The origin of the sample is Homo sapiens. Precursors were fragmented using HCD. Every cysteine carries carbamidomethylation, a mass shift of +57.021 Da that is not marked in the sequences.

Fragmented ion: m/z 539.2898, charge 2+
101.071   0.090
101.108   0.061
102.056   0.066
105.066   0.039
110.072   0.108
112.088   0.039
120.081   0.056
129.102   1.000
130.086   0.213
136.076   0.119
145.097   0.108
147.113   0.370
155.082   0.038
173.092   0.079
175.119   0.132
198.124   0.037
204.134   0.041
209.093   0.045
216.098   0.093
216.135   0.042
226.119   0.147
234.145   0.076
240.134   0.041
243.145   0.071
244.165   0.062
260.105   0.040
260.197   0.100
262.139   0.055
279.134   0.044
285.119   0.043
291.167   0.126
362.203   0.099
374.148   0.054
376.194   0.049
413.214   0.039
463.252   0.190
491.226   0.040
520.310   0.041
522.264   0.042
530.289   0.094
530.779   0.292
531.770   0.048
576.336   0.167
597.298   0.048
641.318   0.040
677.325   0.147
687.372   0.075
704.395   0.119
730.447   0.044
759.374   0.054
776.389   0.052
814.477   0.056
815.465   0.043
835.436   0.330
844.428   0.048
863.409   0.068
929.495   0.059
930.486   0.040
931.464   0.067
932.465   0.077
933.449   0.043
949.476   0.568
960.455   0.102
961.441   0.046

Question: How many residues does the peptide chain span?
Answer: Its length is 10 residues.

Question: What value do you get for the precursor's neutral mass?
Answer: 1076.565 Da; that is (m/z − 1.00728) times 2.

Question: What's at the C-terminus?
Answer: K, that is, lysine.

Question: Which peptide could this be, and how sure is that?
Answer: KNMQLTAGSK
Match confidence: 99%

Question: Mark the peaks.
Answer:
y1+: 147.113
y2+: 234.145
y3+: 291.167
y4+: 362.203
y5+: 463.252
y6+: 576.336
y7+: 704.395
y8+: 835.436
y9+: 949.476
b2+: 243.145
b8+: 844.428
b9+: 931.464
y1-H2O+: 129.102
y1-NH3+: 130.086
y2-H2O+: 216.135
y7-NH3+: 687.372
b2-NH3+: 226.119
a1+: 101.108
p-H2O++: 530.289
p-NH3++: 530.779
TA-CO internal: 145.097
TA-H2O internal: 155.082
TA internal: 173.092
AGS internal: 216.098
MQ internal: 260.105
NMQ internal: 374.148
Imm-Q: 101.071
b9+ 13C: 932.465